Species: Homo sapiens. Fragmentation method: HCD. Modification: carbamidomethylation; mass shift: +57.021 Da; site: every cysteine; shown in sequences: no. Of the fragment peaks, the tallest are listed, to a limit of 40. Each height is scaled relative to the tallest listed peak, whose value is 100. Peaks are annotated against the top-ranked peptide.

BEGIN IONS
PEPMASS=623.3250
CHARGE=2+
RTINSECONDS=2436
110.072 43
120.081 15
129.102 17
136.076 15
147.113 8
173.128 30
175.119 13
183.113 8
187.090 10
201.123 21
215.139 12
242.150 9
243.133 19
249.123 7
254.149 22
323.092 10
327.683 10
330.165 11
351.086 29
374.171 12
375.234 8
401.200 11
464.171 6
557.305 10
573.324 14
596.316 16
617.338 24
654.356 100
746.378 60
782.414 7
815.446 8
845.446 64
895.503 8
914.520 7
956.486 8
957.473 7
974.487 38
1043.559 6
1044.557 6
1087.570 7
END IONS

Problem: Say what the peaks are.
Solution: y1 = 175.12; y3 = 375.23; y5 = 617.34; y6 = 746.38; y7 = 845.45; y8 = 974.49; y9 = 1087.57; b4 = 401.20; y8-18 = 956.49; b3-18 = 254.15; internal-SLE = 330.17

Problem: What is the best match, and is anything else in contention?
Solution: ASLEVENQSLR
Conf.: 0.99
Runners-up: none

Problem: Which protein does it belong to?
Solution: Elongation factor 1-delta (EEF1D, P29692), residues 85 to 95.

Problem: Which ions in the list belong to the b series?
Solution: b4.